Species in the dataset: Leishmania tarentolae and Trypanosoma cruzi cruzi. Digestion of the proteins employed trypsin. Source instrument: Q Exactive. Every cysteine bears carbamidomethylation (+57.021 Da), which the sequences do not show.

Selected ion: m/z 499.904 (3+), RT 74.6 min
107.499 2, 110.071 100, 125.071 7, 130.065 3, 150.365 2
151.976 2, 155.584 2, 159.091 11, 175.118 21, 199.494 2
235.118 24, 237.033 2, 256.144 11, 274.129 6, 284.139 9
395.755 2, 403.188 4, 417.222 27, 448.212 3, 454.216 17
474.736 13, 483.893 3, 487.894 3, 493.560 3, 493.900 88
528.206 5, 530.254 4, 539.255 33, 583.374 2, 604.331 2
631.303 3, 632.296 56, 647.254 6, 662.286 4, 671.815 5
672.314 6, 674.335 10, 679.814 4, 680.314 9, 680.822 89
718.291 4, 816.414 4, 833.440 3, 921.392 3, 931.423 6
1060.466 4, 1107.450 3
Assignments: y(1) +R (175.118), y(4) +SWR (604.331), y(7) +AAS (833.440), y(7)++ (417.222), y(8)++ +D (474.736), y(9)++ +E (539.255), y(10)++ +W (632.296), y(11)++ +P (680.822), y(11)+++ (454.216), b(2) +HP (235.118), y(5)-NH3 (674.335), y(7)-NH3 (816.414), y(9)-H2O++ (530.254), y(11)-H2O++ (671.815), y(11)-NH3++ (672.314), b(3)-H2O (403.188), b(5)-H2O (647.254), b(6)-H2O (718.291), precursor-H2O+++ (493.900), internal-PW-CO (256.144), internal-PW (284.139), internal-PWED (528.206), imm(H) (110.071), imm(W) (159.091)
Proposed peptide: HPWEDAASSWRR
ID confidence: 99%
Modified residues: none; Intensity explained: 87%; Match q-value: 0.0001